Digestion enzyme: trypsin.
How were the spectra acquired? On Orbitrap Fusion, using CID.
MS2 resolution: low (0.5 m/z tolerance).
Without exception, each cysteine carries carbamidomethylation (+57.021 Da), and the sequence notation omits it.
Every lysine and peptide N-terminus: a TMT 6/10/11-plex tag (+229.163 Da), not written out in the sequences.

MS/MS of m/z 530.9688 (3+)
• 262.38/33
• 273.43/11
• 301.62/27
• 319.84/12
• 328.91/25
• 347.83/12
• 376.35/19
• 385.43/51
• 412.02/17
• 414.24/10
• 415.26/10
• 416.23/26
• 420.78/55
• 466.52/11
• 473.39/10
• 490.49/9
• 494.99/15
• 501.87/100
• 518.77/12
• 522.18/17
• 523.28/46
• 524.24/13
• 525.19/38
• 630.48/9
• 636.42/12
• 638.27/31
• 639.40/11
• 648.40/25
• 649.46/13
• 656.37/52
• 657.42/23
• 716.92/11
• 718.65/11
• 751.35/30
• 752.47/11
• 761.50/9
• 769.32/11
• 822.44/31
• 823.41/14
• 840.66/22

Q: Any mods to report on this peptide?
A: No, nothing to report.

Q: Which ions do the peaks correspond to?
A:
523.28	y(4)
262.38	y(4)++
638.27	y(5)
751.35	y(6)
376.35	y(6)++
822.44	y(7)
414.24	b(2)
656.37	b(4)
385.43	b(5)++
840.66	b(6)
420.78	b(6)++
412.02	y(7)++ or b(6)-H2O++
525.19	precursor-H2O+++
524.24	y(4) M+1
657.42	b(4) M+1
823.41	y(7) M+1

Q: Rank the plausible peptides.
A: AINQLAIDPHNR
ID confidence: confident

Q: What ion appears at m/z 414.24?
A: Identity of m/z 414.24: b(2) - the first 2 residues (AI), charge 1+.